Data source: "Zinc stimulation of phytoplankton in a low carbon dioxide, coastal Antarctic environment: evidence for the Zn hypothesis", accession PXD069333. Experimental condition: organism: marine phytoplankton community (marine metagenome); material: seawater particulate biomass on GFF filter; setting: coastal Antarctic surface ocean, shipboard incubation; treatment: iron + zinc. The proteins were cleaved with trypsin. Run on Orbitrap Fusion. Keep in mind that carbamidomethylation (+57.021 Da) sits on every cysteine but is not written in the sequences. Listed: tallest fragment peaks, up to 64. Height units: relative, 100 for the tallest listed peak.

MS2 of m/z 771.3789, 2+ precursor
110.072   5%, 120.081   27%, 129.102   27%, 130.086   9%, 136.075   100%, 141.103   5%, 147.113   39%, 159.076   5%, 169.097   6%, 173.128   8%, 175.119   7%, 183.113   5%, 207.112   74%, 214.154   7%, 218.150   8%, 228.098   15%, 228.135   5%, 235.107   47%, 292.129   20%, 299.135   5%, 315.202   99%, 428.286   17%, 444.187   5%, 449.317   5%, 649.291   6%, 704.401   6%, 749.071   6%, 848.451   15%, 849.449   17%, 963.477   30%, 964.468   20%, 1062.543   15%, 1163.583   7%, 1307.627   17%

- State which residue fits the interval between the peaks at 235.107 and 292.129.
  The spacing comes out at 57.022. That corresponds to glycine (G), residue mass 57.021.

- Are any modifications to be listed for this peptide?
  No.

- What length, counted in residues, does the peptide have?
  Length: 15 residues.

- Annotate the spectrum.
  120.081 [imm F]; 129.102 [y1-H2O]; 130.086 [y1-NH3]; 136.075 [imm Y]; 141.103 [int PA-CO]; 147.113 [y1]; 169.097 [int PA]; 207.112 [a2]; 218.150 [y2]; 235.107 [b2]; 292.129 [b3]; 315.202 [y3]; 428.286 [y4]; 704.401 [y6]; 848.451 [y8]; 963.477 [y9]; 1062.543 [y10]; 1163.583 [y11]

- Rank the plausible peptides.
  YAGSTVDSGEFLPAK
Assignment confidence: 0.99

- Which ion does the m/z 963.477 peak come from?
  The annotation at m/z 963.477 is y9, which stands for the last 9 residues (DSGEFLPAK), charge 1+.